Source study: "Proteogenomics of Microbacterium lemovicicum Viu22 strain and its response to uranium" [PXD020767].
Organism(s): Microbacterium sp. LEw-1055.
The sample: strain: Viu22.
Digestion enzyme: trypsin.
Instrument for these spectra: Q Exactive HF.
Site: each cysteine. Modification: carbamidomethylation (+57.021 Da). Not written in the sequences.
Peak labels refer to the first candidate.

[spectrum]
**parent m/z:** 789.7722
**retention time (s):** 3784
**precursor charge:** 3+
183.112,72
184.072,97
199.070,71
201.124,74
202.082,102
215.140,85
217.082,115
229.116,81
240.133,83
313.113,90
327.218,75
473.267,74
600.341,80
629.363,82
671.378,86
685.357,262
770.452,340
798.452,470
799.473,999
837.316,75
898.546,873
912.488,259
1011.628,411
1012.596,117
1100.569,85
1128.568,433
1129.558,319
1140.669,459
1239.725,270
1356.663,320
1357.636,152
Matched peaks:
473.27	y4
629.36	y5
799.47	y7
898.55	y8
1011.63	y9
1140.67	y10
1239.73	y11
685.36	b7
798.45	b8
912.49	b9
1128.57	b11
1356.66	b13
770.45	a8
1100.57	a11
184.07	internal-NS-H2O
199.07	internal-SE-H2O
201.12	internal-EV-CO
202.08	internal-NS
215.14	internal-TL
217.08	internal-SE
229.12	internal-EV
Peptide candidates:
#1 AERGTLGINSEVEIVGLRPTQK: 90%
Modified residues: none | Elemental formula: C101H175N31O34 | Error: +1.3 ppm | Explained intensity: 84% | Bond coverage: 10 of 21 | Stretches of unproven order: A1-G7, S10-E11, G16-L17, P19-K22